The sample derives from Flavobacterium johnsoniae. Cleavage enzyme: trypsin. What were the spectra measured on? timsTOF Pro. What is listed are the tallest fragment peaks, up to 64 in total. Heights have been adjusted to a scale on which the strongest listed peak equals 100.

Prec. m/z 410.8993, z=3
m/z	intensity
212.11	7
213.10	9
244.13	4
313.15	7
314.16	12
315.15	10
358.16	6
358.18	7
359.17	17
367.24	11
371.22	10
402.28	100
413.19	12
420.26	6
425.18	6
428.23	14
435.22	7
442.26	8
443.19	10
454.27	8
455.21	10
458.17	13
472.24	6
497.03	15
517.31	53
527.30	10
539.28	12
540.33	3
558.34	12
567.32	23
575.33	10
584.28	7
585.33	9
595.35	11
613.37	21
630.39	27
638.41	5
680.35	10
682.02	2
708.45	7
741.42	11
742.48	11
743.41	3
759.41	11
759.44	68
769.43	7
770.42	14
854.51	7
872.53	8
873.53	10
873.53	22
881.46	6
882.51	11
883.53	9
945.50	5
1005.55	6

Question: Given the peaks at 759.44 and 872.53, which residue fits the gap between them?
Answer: The gap is 113.09, which matches leucine or isoleucine (L/I), residue mass 113.08.

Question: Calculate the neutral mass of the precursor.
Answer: Using (m/z − 1.00728) × 3, the mass is 1229.676 Da.

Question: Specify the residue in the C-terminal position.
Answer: Arginine, R.

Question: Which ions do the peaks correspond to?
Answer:
402.28: y3 +KVR
517.31: y4 +D
630.39: y5 +L
759.44: y6 +E
872.53: y7 +I
567.32: y9 2+ +NF
212.11: b2 +PN
359.17: b3 +F
613.37: y5-NH3
741.42: y6-H2O
854.51: y7-H2O
584.28: b5-NH3
358.16: internal-ELD

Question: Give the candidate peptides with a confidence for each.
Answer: PNFIELDKVR
ID confidence: 99%

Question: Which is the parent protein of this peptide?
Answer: N-acetyl-alpha-D-glucosaminyl L-malate synthase BshA (SAMN05444388_10250, A0A1M5IEC5), residues 173 to 182.

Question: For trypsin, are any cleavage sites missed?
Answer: Cleavage was missed after K8, for a total of 1.

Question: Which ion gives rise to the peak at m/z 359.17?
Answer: The ion at m/z 359.17 is b3, corresponding to the first 3 residues (PNF), charge 1+.

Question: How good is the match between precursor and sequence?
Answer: Error -0.6 ppm vs. calculated m/z 410.8996.